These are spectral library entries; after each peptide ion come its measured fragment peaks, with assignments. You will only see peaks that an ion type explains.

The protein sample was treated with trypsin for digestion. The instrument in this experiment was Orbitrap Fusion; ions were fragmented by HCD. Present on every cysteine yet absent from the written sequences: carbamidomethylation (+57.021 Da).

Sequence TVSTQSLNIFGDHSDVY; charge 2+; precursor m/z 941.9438
173.128	100	a2
201.123	39	b2
288.156	8	b3
499.254	8	b5-H2O
620.269	13	y5
792.318	16	y7
939.386	23	y8
1052.469	8	y9
1166.516	17	y10
1279.602	11	y11
1366.631	23	y12
1682.769	10	y15
1683.782	15	y15 13C
Probability: 0.99